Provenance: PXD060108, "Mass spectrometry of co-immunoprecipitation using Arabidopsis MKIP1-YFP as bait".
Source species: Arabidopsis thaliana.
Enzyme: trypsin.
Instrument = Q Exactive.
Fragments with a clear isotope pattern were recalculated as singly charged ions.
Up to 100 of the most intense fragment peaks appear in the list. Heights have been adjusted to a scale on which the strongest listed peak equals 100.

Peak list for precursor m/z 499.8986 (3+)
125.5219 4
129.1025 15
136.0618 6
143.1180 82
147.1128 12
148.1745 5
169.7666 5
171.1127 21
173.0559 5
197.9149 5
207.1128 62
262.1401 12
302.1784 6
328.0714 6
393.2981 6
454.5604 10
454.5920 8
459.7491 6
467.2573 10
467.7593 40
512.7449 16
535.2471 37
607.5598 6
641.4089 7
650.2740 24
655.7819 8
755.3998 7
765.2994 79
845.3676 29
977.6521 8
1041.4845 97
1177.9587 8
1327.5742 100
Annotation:
y12: 1327.5742
y9: 1041.4845
a2: 143.1180
y7: 845.3676
b2: 171.1127
y1-H2O: 129.1025
y1: 147.1128
y2: 262.1401
y12-NH3^2: 655.7819
int DG: 173.0559
Peptide: AVDGNPVSHETEDK, 90%
Modifications: none | Formula: C61H96N18O26 | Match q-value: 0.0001 | Stretches of unproven order: A1-V2, D3-N5, P6-V7, S8-E12